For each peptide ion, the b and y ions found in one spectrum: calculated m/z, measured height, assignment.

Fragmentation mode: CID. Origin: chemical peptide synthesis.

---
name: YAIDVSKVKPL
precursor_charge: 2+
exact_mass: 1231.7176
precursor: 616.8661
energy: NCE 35
mz: [229.155,235.108,292.710,336.226,348.192,357.250,385.760,389.211,443.274,456.318,463.219,499.816,535.334,551.319,562.287,584.413,649.319,671.445,770.513,777.414,876.483,885.540,998.624,1004.578,1069.662,1101.630]
intensity: [558,132,2,2,40,160,30,97,144,44,86,527,161,999,122,123,38,244,216,105,389,287,113,631,9,25]
label: ["y2","b2","y5^2+","y6^2+","b3","y3","y7^2+","b7^2+","y8^2+","y4","b4","y9^2+","y10^2+","b10^2+","b5","y5","b6","y6","y7","b7","b8","y8","y9","b9","y10","b10"]

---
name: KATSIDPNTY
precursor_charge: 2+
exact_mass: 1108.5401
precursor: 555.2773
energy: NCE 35
mz: [182.081,200.139,251.155,283.129,301.187,357.195,388.219,397.172,414.217,464.740,494.225,501.303,609.251,616.330,713.383,722.336,809.368,827.426,910.415,928.473,981.452]
intensity: [239,16,9,287,52,18,35,20,14,999,611,826,755,917,13,29,61,421,75,661,7]
label: ["y1","b2","b5^2+","y2","b3","b7^2+","b4","y3","b8^2+","b9^2+","y4","b5","y5","b6","b7","y6","y7","b8","y8","b9","y9"]

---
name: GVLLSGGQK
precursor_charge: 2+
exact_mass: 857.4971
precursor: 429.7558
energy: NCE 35
mz: [147.113,157.097,238.627,270.181,275.171,295.169,332.193,351.711,383.265,389.214,401.245,470.297,476.246,527.319,584.340,589.330,702.414,712.399]
intensity: [19,181,1,442,6,1,29,999,402,239,3,171,736,21,7,737,720,61]
label: ["y1","b2","y5^2+","b3","y2","y6^2+","y3","y7^2+","b4","y4","y8^2+","b5","y5","b6","b7","y6","y7","b8"]

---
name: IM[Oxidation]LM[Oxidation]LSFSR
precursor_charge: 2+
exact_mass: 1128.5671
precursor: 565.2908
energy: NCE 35
mz: [175.119,248.629,261.127,262.151,305.171,374.211,409.219,435.231,496.251,508.749,521.246,609.336,634.330,721.362,756.371,868.431,869.455,955.463,1016.490]
intensity: [8,1,213,71,1,82,119,47,231,220,110,188,90,33,186,28,999,10,40]
label: ["y1","y4^2+","b2","y2","y5^2+","b3","y3","y7^2+","y4","y8^2+","b4","y5","b5","b6","y6","b7","y7","b8","y8"]

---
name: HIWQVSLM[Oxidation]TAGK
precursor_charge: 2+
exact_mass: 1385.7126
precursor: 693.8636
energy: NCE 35
mz: [204.134,251.150,275.171,362.189,376.198,376.219,437.230,506.258,523.254,565.288,568.792,592.300,620.811,625.334,636.339,664.357,723.371,751.389,822.439,864.473,950.498,1011.508,1112.556,1136.577,1183.593,1240.614,1249.661]
intensity: [4,288,6,14,43,43,50,30,53,91,16,22,31,26,130,257,267,20,132,34,153,57,42,999,41,48,82]
label: ["y2","b2","y3","y7^2+","b6^2+","y4","b3","b8^2+","y5","b4","y10^2+","b10^2+","b11^2+","y11^2+","y6","b5","y7","b6","y8","b7","y9","b8","b9","y10","b10","b11","y11"]

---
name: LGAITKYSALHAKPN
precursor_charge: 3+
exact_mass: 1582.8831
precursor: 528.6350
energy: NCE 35
mz: [171.113,215.126,230.114,242.150,283.656,292.692,340.198,355.234,358.208,374.224,375.716,417.740,419.233,429.246,453.258,456.282,500.764,509.800,564.812,566.305,578.330,584.377,613.848,615.336,671.878,677.896,679.389,707.396,726.422,735.907,747.440,750.426,834.472,837.458,905.509,1000.521,1018.593,1229.664]
intensity: [136,28,323,286,380,9,158,113,150,15,57,30,83,390,83,341,355,190,268,442,263,74,116,859,683,237,132,454,448,999,33,36,30,76,197,180,166,4]
label: ["b2","y4^2+","y2","b3","y5^2+","b6^2+","y6^2+","b4","y3","b7^2+","y7^2+","b8^2+","y8^2+","y4","b9^2+","b5","y9^2+","b10^2+","y10^2+","y5","b11^2+","b6","b12^2+","y11^2+","y12^2+","b13^2+","y6","y13^2+","b14^2+","y14^2+","b7","y7","b8","y8","b9","y9","b10","y11"]

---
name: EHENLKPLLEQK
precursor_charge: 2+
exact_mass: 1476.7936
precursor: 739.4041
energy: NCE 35
mz: [267.109,275.171,364.221,376.190,396.151,404.214,428.269,481.259,510.194,517.298,541.832,602.322,606.353,623.278,630.382,666.351,674.883,727.435,751.373,848.426,855.530,961.510,968.614,1074.594,1082.657,1203.637,1211.699,1331.695,1348.758]
intensity: [101,99,13,5,170,63,8,5,77,97,18,53,238,347,59,201,841,999,97,9,455,42,127,132,302,322,264,50,16]
label: ["b2","y2","y6^2+","b6^2+","b3","y3","y7^2+","b8^2+","b4","y4","y9^2+","b10^2+","y10^2+","b5","y5","b11^2+","y11^2+","y6","b6","b7","y7","b8","y8","b9","y9","b10","y10","b11","y11"]